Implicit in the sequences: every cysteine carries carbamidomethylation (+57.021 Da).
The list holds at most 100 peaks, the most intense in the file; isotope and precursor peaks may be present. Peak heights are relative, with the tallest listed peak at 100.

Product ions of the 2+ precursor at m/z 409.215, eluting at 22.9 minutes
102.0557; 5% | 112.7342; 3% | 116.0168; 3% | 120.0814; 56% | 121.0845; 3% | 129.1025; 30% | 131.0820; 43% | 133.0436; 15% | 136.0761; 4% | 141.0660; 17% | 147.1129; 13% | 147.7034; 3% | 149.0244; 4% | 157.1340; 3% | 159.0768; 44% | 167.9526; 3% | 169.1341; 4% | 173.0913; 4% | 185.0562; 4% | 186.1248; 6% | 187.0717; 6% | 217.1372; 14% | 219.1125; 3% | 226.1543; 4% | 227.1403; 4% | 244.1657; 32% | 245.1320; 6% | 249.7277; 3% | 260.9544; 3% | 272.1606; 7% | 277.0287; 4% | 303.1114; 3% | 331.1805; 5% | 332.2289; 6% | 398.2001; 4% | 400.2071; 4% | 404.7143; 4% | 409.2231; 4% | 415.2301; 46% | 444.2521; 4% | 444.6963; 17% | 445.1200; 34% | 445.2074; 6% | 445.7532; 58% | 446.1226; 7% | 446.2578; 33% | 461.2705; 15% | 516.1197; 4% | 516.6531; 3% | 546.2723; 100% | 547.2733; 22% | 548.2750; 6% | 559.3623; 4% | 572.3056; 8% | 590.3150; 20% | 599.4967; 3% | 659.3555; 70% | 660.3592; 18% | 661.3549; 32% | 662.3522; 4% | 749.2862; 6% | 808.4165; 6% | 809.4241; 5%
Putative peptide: SAIMGNPK
Confidence in the match: 99%
Modified residues: none
Formula: C34H60N10O11S
Intensity explained: 53%
Backbone bonds with an ion: 5 of 7
Precursor neutral mass: 816.415 Da
Specificity: one end was not made by the enzyme
Annotated peaks: y1-H2O = 129.1025 | a2 = 131.0820 | b2-H2O = 141.0660 | y1 = 147.1129 | b2 = 159.0768 | internal IM-CO = 217.1372 | y2-H2O = 226.1543 | y2-NH3 = 227.1403 | y2 = 244.1657 | internal IM = 245.1320 | b3 = 272.1606 | internal MGN = 303.1114 | y4-NH3 = 398.2001 | precursor-H2O^2 = 400.2071 | y4 = 415.2301 | y5 = 546.2723 | y5 isotope = 547.2733 | y5 2nd isotope = 548.2750 | y6 = 659.3555 | y6 isotope = 660.3592

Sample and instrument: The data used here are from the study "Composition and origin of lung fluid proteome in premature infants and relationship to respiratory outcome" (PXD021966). This sample is of Homo sapiens origin. Cleavage enzyme: trypsin. Instrument: Q Exactive (fragmentation by HCD).